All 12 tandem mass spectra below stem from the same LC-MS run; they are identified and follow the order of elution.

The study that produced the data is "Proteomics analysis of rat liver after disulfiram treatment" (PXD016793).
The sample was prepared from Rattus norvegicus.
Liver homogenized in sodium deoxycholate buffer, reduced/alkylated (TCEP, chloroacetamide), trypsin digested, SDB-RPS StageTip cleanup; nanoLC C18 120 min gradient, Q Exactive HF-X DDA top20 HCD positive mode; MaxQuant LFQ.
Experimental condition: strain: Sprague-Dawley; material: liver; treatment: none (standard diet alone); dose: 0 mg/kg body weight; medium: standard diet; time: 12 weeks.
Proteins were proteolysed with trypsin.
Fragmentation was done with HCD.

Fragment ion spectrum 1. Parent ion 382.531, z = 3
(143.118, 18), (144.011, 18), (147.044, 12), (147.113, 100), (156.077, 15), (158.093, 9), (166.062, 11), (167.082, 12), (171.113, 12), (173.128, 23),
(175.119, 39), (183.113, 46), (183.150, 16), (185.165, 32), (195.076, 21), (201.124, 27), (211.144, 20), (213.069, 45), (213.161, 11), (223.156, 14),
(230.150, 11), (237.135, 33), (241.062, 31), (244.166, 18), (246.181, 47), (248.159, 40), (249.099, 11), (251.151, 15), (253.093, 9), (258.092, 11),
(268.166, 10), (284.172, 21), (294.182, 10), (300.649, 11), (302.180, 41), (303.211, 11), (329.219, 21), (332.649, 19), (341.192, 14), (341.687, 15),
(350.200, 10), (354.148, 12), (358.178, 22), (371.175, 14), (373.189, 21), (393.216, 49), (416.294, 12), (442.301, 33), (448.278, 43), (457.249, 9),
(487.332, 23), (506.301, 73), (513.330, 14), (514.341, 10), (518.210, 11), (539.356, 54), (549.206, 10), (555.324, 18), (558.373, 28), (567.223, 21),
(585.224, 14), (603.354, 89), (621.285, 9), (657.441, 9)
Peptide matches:
  GSHDSTISLTK (90%)
Assignments: 147.113 y1, 230.150 y2-H2O, 248.159 y2, 448.278 y4, 567.223 b6-H2O, 585.224 b6

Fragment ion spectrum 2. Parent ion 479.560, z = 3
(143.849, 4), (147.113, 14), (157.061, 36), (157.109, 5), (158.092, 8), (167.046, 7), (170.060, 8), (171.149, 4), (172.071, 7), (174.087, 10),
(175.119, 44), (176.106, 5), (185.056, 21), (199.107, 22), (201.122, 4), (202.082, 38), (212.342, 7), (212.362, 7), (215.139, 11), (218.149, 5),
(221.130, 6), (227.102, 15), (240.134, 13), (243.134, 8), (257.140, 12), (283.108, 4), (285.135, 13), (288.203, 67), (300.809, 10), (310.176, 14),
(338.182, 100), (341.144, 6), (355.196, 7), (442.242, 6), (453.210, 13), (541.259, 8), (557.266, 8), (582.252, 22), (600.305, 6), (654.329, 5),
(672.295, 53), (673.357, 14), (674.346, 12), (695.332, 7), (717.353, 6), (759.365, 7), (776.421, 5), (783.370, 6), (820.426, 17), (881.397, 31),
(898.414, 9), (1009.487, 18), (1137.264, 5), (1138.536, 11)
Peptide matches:
  SNPEKGEIEDYR (99%)
Assignments: 157.109 y1-H2O, 158.092 y1-NH3, 174.087 a2, 175.119 y1, 185.056 b2-NH3, 202.082 b2, 338.182 y2, 341.144 internal NPE, 355.196 internal PEK, 453.210 y3, 541.259 internal PEKGE, 582.252 y4, 695.332 y5, 881.397 y7, 1009.487 y8, 1138.536 y9

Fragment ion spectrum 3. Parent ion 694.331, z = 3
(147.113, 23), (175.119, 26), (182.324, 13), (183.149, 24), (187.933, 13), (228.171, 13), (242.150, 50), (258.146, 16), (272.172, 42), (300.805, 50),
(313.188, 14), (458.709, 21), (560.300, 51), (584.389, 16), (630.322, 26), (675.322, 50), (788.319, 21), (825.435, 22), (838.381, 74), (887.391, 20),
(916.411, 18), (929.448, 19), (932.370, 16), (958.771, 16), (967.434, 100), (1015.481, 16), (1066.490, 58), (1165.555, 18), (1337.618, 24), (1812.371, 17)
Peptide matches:
  KVEYSHGDVVEYDC(+57.02)KPR (99%)
Assignments: 175.119 y1, 228.171 b2, 272.172 y2, 458.709 b8 2+, 560.300 y4, 675.322 y5, 838.381 y6, 916.411 b8, 967.434 y7, 1015.481 b9, 1066.490 y8, 1165.555 y9, 1337.618 y11

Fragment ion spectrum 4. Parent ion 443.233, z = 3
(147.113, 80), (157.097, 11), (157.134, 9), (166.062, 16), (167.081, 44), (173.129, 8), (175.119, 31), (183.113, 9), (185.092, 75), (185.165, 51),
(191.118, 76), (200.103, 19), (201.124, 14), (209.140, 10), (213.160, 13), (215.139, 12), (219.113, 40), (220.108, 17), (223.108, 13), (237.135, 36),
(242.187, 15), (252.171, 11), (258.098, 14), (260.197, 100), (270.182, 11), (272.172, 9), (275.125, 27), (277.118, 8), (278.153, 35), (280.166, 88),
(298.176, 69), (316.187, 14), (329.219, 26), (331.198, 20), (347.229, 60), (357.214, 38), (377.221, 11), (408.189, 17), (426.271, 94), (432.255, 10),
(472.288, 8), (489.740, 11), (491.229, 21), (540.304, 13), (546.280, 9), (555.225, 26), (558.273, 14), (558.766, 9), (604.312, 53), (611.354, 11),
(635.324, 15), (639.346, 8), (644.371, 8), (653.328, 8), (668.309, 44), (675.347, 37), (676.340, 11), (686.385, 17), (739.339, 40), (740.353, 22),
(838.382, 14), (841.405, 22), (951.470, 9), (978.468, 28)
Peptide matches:
  IVHHTSFEVMK (99%)
Assignments: 147.113 y1, 185.165 a2, 213.160 b2, 278.153 y2, 377.221 y3, 489.740 y8 2+, 558.273 y9 2+, 635.324 y5-H2O, 653.328 y5, 675.347 b6, 740.353 y6, 841.405 y7, 951.470 b8, 978.468 y8

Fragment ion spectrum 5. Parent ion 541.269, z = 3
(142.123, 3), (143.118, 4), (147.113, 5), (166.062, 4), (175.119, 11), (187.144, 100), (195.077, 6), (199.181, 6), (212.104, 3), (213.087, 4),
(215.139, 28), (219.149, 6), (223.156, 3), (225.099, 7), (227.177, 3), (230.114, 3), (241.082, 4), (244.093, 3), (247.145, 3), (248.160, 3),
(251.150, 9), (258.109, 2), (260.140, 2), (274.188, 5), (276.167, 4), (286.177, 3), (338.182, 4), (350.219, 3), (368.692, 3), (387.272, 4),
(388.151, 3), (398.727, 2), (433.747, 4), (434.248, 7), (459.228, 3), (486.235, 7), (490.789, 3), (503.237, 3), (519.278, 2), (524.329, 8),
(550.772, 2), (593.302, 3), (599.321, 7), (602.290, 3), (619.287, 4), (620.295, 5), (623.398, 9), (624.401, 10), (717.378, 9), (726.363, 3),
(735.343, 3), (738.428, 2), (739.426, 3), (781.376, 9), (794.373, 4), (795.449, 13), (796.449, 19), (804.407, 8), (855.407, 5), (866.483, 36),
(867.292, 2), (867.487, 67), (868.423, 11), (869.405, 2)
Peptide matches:
  QEFVIHSPTM(+15.99)TSTK (90%)
Assignments: 147.113 y1, 230.114 a2, 241.082 b2-NH3, 248.160 y2, 258.109 b2, 368.692 b6-H2O 2+, 388.151 b3-NH3, 486.235 b4-H2O, 503.237 y9 2+, 519.278 y5-CH4SO, 550.772 y10-H2O 2+, 599.321 b5-H2O, 717.378 y7-CH4SO, 781.376 y7, 804.407 y8-CH4SO
Probably co-isolated: TLAGDVHIVR (2+), giving 175.119 y1, 215.139 b2, 274.188 y2, 286.177 b3, 387.272 y3, 524.329 y4, 623.398 y5, 738.428 y6, 795.449 y7, 866.483 y8

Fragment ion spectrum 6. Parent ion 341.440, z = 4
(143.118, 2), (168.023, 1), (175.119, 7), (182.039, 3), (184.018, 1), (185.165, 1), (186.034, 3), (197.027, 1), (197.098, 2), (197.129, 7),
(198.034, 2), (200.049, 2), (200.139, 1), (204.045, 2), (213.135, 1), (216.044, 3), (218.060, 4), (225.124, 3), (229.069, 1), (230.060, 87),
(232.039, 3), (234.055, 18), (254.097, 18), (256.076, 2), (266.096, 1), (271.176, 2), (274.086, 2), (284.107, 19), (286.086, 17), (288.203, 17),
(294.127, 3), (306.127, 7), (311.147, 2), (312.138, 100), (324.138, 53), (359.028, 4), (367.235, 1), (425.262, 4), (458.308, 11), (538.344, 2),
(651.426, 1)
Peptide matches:
  M(+15.99)AEHNLLLHLR (90%)
Assignments: 175.119 y1, 213.135 y3 2+, 271.176 y2-NH3, 288.203 y2, 425.262 y3, 538.344 y4, 651.426 y5

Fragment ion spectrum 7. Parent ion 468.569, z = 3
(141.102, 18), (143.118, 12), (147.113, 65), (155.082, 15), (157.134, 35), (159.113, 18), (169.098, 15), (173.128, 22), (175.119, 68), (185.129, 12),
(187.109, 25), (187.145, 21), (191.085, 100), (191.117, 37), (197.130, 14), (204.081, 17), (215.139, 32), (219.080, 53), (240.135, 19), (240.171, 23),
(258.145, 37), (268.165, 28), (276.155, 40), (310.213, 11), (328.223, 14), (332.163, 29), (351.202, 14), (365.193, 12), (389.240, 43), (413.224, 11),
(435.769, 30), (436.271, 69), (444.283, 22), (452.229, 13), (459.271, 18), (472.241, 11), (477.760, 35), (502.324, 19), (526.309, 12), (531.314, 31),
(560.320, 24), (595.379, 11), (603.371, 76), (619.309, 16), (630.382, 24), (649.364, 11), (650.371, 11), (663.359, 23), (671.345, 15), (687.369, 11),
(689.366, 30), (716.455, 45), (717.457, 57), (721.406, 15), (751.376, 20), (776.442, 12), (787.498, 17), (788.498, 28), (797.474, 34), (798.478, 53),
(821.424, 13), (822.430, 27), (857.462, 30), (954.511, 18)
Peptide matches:
  AFC(+57.02)APPAYLTHR (90%)
Assignments: 175.119 y1, 191.117 a2, 413.224 y3, 477.760 y8 2+, 526.309 y4, 689.366 y5, 857.462 y7, 954.511 y8
Probably co-isolated: M(+15.99)AITLLEK (2+), giving 147.113 y1, 219.080 b2, 276.155 y2, 332.163 b3, 389.240 y3, 502.324 y4, 603.371 y5, 716.455 y6

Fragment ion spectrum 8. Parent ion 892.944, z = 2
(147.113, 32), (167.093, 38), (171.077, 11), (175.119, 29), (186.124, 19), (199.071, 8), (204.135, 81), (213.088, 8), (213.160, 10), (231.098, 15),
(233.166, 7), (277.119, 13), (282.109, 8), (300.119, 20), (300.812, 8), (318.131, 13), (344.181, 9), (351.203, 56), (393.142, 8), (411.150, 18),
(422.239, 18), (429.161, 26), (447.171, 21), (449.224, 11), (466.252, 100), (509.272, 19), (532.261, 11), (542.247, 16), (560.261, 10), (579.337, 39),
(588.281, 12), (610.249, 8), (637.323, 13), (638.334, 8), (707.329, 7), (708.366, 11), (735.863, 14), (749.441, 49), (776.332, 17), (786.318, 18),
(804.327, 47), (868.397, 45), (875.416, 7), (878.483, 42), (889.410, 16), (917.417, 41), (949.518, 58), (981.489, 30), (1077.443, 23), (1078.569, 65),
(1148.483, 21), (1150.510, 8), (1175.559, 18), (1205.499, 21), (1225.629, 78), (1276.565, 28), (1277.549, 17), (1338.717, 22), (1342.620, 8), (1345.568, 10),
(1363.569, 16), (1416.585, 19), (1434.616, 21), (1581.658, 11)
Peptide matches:
  ESTELFEAEGILPGHR (99%)
Assignments: 175.119 y1, 199.071 b2-H2O, 213.088 internal TE-H2O, 231.098 internal TE, 277.119 internal FE, 300.119 b3-H2O, 318.131 b3, 344.181 internal TEL, 429.161 b4-H2O, 447.171 b4, 449.224 y4-NH3, 466.252 y4, 532.261 a5, 542.247 b5-H2O, 560.261 b5, 579.337 y5, 707.329 b6, 749.441 y7, 878.483 y8, 949.518 y9, 1078.569 y10, 1225.629 y11, 1338.717 y12

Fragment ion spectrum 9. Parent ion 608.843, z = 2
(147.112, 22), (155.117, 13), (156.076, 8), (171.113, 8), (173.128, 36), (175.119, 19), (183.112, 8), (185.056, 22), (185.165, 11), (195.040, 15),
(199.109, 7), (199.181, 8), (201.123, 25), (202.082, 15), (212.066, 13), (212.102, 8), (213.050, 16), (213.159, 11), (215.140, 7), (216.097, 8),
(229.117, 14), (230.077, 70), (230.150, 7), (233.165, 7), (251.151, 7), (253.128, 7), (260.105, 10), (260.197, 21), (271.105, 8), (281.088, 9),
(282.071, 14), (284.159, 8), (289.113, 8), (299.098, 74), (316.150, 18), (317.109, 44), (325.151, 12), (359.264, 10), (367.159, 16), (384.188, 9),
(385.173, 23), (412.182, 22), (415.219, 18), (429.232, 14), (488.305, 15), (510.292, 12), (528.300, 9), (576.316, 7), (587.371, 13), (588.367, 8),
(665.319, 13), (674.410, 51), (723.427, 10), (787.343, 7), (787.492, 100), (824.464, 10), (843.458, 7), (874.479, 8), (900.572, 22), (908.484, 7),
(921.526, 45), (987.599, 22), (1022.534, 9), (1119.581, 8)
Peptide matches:
  DNSILSVEVIK (99%)
Assignments: 147.112 y1, 173.128 internal SI-CO, 183.112 internal SI-H2O, 185.165 internal VI-CO, 201.123 internal SI, 202.082 a2, 212.066 b2-H2O, 213.050 b2-NH3, 213.159 internal VI, 229.117 internal VE, 230.077 b2, 260.197 y2, 289.113 a3, 299.098 b3-H2O, 316.150 internal SVE, 317.109 b3, 359.264 y3, 412.182 b4-H2O, 415.219 internal SVEV, 429.232 internal LSVE, 488.305 y4, 587.371 y5, 674.410 y6, 787.492 y7, 900.572 y8, 987.599 y9

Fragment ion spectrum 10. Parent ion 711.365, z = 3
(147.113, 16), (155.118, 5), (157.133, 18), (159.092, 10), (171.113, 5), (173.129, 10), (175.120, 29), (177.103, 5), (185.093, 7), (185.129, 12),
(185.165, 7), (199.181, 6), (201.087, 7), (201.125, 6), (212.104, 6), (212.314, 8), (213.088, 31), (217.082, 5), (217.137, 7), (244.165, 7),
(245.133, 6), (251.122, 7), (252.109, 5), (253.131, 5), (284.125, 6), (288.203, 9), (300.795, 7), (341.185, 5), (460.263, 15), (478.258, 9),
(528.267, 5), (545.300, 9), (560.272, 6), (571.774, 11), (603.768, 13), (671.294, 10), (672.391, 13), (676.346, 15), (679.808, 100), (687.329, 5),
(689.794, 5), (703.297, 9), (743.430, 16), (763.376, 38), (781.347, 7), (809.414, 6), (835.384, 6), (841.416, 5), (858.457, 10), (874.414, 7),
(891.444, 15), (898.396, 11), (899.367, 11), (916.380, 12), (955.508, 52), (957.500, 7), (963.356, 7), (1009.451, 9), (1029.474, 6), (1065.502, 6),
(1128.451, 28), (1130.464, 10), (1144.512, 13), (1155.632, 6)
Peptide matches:
  AIETYQEAASLPDAPTDLVK (90%)
Assignments: 147.113 y1, 157.133 a2, 185.129 b2, 284.125 internal PDA, 478.258 y9 2+, 560.272 b5-H2O, 672.391 y6, 743.430 y7, 835.384 b7, 858.457 y8, 955.508 y9, 1155.632 y11

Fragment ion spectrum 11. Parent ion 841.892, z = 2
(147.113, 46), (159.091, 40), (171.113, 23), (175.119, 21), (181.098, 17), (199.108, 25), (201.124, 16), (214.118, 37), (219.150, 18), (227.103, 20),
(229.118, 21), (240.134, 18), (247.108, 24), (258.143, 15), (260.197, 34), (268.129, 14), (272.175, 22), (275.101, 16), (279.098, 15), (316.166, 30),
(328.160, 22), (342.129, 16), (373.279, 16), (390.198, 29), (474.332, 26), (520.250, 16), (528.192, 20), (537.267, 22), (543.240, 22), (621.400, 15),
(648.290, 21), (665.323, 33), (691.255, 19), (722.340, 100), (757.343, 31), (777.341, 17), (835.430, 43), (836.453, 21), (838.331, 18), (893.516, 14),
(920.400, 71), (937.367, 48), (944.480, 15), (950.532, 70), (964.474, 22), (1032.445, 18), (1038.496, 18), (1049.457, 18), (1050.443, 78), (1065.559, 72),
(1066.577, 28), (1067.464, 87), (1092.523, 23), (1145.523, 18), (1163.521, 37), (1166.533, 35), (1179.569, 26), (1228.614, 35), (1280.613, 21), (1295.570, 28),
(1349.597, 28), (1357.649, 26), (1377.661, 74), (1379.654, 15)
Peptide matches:
  FSVWILC(+57.02)EGHC(+57.02)FK (99%)
Assignments: 147.113 y1, 159.091 W immonium, 316.166 b3-H2O, 520.250 b4, 648.290 y5, 777.341 y6, 937.367 y7, 1032.445 y8-H2O, 1050.443 y8, 1092.523 b9, 1145.523 y9-H2O, 1163.521 y9, 1349.597 y10

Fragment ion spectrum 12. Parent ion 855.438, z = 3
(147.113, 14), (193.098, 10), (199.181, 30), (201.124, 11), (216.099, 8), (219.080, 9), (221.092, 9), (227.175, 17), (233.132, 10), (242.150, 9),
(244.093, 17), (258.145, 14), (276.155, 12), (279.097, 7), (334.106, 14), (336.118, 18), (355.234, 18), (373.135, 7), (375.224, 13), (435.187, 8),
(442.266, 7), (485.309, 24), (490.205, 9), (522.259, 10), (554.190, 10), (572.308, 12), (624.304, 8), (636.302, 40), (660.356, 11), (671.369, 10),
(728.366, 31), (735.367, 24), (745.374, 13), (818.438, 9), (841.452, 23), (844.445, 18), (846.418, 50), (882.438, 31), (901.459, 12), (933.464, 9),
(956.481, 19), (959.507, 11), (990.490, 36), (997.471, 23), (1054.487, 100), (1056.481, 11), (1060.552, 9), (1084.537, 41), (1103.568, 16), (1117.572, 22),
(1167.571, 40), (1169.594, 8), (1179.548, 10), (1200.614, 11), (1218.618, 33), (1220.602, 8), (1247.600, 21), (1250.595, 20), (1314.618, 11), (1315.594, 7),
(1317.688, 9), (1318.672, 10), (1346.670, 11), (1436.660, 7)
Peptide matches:
  RAEVSNAIDQYVTGTIGEGEDLVK (99%)
Assignments: 147.113 y1, 244.093 internal GEG, 258.145 internal VTG, 373.135 internal GEGE, 624.304 b11 2+, 660.356 y6, 728.366 b7, 841.452 b8, 846.418 y8, 956.481 b9, 959.507 y9, 1060.552 y10, 1084.537 b10, 1117.572 y11, 1200.614 y12-H2O, 1218.618 y12, 1247.600 b11, 1317.688 y13, 1318.672 a12, 1346.670 b12
Probably co-isolated: ILQSSSEVGYDAM(+15.99)LGDFVNM(+15.99)VEK (3+), giving 227.175 b2, 276.155 y2, 355.234 b3, 375.224 y3, 442.266 b4, 522.259 y4, 636.302 y5, 735.367 y6, 745.374 b7, 844.445 b8, 882.438 y7, 901.459 b9, 997.471 y8, 1054.487 y9, 1167.571 y10, 1179.548 b11, 1250.595 b12